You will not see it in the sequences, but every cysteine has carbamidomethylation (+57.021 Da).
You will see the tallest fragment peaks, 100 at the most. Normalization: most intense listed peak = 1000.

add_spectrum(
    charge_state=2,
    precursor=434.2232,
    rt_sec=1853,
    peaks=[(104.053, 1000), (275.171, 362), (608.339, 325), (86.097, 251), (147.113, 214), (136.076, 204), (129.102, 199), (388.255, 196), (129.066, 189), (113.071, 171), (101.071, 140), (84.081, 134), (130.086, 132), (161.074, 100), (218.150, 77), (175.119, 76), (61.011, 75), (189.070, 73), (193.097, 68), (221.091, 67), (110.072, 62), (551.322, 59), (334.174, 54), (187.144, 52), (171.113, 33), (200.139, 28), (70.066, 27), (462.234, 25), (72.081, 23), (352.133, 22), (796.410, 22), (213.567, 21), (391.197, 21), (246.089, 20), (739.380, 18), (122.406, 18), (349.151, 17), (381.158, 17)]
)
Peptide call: AGMGYLGAK, probability 99%
Mods: none | Calculated monoisotopic mass: 866.4320 Da | Precursor error: -0.2 ppm | Share of listed intensity explained: 87% | Backbone bonds with an ion: 7 of 8 | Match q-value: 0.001 | From protein: Inosine-5'-monophosphate dehydrogenase (guaB, A0A1I7NJT1) | Protein positions: 455-463 | Observed mass: 866.432 Da | Order not shown by the fragments: A1-G2
Assigned peaks: y1 +K at 147.113; y2 +A at 218.150; y3 +G at 275.171; y4 +L at 388.255; y5 +Y at 551.322; y6 +G at 608.339; y7 +M at 739.380; b2 +AG at 129.066; y1-H2O at 129.102; y1-NH3 at 130.086; y2-H2O at 200.139; a2 at 101.071; int. GM-CO at 161.074; int. LG at 171.113; int. GM at 189.070; int. GY-CO at 193.097; int. GY at 221.091; int. GMG at 246.089; int. GYL at 334.174; int. MGY at 352.133; int. GYLG at 391.197; imm K-NH3 at 84.081; imm L/I at 86.097; imm M at 104.053; imm Y at 136.076

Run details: organism=Hyphomicrobium sp. MC8b. The sample: strain: MC8b; material: cells; medium: mineral minimal medium; time: exponential phase; genome: PRJEB40967. Digestion was done with trypsin. The peptides were measured on Q Exactive HF.